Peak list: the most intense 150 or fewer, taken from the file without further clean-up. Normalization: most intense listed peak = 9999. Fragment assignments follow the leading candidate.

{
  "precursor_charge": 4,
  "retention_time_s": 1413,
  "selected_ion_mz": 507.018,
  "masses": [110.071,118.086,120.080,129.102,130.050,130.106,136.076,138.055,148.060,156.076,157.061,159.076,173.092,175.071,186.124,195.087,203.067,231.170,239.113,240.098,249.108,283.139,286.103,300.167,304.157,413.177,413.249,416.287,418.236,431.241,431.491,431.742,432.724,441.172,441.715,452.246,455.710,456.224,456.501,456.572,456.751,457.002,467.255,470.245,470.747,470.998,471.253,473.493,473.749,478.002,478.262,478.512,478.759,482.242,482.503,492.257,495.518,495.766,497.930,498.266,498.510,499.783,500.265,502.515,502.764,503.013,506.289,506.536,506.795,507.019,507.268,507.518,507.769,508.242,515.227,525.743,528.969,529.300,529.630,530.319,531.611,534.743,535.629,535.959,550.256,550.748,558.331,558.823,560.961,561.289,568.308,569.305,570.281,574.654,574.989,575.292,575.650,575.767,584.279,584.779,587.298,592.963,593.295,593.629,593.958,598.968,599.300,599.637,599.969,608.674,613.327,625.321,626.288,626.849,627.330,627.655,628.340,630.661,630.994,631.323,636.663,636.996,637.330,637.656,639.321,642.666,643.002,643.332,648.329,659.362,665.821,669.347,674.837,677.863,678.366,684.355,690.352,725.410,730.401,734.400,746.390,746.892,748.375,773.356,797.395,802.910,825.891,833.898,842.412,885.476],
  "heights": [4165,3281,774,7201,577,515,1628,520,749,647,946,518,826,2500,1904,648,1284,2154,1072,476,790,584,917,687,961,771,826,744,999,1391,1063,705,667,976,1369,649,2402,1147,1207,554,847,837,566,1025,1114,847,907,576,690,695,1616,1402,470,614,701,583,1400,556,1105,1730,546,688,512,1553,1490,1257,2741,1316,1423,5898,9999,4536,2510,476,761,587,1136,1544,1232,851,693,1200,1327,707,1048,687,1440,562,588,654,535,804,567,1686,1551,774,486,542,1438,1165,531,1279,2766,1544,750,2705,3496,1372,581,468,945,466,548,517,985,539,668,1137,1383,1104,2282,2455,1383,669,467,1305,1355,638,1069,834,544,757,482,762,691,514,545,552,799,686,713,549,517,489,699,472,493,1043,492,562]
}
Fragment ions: 118.086 = y1; 231.170 = y2; 416.287 = y4; 659.362 = y6; 730.401 = y7; 558.331 = y11^2+; 626.849 = y12^2+; 418.236 = y12^3+; 467.255 = y13^3+; 528.969 = y15^3+; 574.654 = y16^3+; 431.241 = y16^4+; 456.501 = y17^4+; 478.262 = y18^4+; 203.067 = b2; 441.172 = b4; 626.288 = b6; 773.356 = b7; 455.710 = b8^2+; 534.743 = b10^2+; 584.279 = b11^2+; 648.329 = b12^2+; 748.375 = b14^2+; 833.898 = b16^2+; 598.968 = b17^3+; 636.663 = b18^3+; 286.103 = b3-H2O; 525.743 = b10-H2O^2+; 575.767 = b11-NH3^2+; 639.321 = b12-H2O^2+; 674.837 = b13-H2O^2+; 175.071 = a2; 413.177 = a4; 502.515 = precursor-H2O^4+; 502.764 = precursor-NH3^4+; 507.019 = precursor^4+; 300.167 = NGK internal; 413.249 = NGKL internal; 110.071 = Imm-H; 120.080 = Imm-F; 431.491 = y16^4+ 13C; 431.742 = y16^4+ 13C2; 456.751 = y17^4+ 13C; 457.002 = y17^4+ 13C2; 478.512 = y18^4+ 13C; 478.759 = y18^4+ 13C2; 503.013 = precursor-NH3^4+ 13C; 507.268 = precursor^4+ 13C; 507.518 = precursor^4+ 13C2; 507.769 = precursor^4+ 13C3; 529.300 = y15^3+ 13C; 529.630 = y15^3+ 13C2; 574.989 = y16^3+ 13C; 584.779 = b11^2+ 13C; 599.300 = b17^3+ 13C; 599.637 = b17^3+ 13C2; 599.969 = b17^3+ 13C3; 636.996 = b18^3+ 13C; 637.330 = b18^3+ 13C2
Sequence: DSTHGKFHGTVKAENGKLV
P(correct): 99%
Calculated mass: 2024.0439 Da | Explained intensity: 53% | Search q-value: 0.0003 | Measured neutral mass: 2024.043 Da | Residues whose order the peaks leave open: G5-K6, G9-T10

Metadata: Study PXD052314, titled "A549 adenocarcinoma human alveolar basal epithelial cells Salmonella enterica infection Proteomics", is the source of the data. Species in the dataset: Escherichia coli and Homo sapiens. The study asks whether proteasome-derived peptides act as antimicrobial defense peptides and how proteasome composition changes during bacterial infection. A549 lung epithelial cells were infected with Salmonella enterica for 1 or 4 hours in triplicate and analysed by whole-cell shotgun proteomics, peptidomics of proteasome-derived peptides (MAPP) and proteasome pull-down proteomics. Sample conditions: strain: A549; material: cells. Take into account that no protease digestion was applied to these peptides. Data were collected with HCD fragmentation on Orbitrap Exploris 480.